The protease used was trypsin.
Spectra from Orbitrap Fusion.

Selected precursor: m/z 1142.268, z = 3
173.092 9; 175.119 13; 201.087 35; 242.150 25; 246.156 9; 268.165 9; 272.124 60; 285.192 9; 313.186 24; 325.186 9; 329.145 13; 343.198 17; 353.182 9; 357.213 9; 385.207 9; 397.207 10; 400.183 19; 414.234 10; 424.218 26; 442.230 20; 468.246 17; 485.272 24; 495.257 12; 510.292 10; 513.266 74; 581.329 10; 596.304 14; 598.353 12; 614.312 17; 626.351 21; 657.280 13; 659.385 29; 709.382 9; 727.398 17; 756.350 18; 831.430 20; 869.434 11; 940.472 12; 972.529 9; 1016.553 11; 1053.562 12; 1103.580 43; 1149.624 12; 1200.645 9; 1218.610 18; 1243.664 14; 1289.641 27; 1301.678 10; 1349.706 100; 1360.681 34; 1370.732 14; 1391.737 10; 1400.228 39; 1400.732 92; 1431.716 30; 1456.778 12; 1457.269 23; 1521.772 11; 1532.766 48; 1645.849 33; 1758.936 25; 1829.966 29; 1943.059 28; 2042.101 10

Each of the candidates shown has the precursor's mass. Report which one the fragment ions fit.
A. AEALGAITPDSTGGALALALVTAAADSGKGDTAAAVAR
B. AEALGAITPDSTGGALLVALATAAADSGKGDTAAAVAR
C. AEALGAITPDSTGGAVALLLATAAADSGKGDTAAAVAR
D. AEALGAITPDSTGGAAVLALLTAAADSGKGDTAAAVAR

D, i.e. AEALGAITPDSTGGAAVLALLTAAADSGKGDTAAAVAR. b and y ions matched to peaks: 23 for A, 23 for B, 25 for C and 27 for D.

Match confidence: confident, 99%
Fragment assignments: 173.092: a2+, 175.119: y1+, 201.087: b2+, 242.150: int ALG, 246.156: y2+, 272.124: b3+, 313.186: int ALGA, 329.145: int AAAD, 343.198: int GAIT, 357.213: a4+, 385.207: b4+, 414.234: a5+, 424.218: b5-H2O+, 442.230: b5+, 485.272: a6+, 495.257: b6-H2O+, 513.266: b6+, 598.353: a7+, 626.351: b7+, 659.385: y7+, 709.382: b8-H2O+, 727.398: b8+, 831.430: y9+, 1016.553: y11+, 1103.580: y12+, 1149.624: y26++, 1218.610: y13+, 1243.664: y28++, 1289.641: y14+, 1349.706: y30++, 1360.681: y15+, 1400.228: y31++, 1400.732: y31++ isotope, 1431.716: y16+, 1456.778: y32++, 1457.269: y32++ isotope, 1532.766: y17+, 1645.849: y18+, 1758.936: y19+, 1829.966: y20+, 1943.059: y21+